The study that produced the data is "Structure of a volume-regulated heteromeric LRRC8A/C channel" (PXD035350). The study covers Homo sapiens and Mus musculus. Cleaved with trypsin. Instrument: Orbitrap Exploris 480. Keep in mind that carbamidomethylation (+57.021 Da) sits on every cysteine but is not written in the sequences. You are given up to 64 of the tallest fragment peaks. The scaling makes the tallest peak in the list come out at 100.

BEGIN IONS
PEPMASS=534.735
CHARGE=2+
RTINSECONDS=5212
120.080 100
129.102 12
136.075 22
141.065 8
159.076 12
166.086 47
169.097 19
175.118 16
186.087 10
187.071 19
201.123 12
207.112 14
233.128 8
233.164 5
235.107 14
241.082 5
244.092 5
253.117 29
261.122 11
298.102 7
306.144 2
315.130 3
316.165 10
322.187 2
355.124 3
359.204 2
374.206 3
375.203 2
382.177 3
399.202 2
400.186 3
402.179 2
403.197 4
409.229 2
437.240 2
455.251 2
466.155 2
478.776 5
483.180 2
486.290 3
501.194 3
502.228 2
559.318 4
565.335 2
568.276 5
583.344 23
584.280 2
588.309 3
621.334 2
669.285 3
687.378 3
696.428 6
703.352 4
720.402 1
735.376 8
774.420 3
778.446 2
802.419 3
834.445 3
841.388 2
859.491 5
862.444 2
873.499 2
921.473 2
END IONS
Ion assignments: y(1) +F at 166.086; y(2) +S at 253.117; y(3) +F at 400.186; y(5) +PA at 568.276; b(2) +GE at 187.071; b(3) +G at 244.092; b(5) +QE at 501.194; b(7) +PA at 669.285; y(2)-H2O at 235.107; y(3)-H2O at 382.177; b(4)-NH3 at 355.124; b(5)-H2O at 483.180; a(2) at 159.076; int(PA) at 169.097; int(GQ) at 186.087; int(AFS) at 306.144; int(EGQ) at 315.130; int(PAF) at 316.165; int(PAFS) at 403.197; F immonium at 120.080
Peptide candidates:
1. GEGQEPAFSF: 99%
PTMs: none; Backbone bonds with an ion: 6 of 9; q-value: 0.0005; Protein: E3 ubiquitin-protein ligase BRE1A (RNF20, Q5VTR2); Residues: 149-158; Taxon: Homo sapiens; Precursor neutral mass: 1067.455 Da; Peptide ends: one end was not made by the enzyme; Residues the ladder does not order: G1-E2, Q4-E5, P6-A7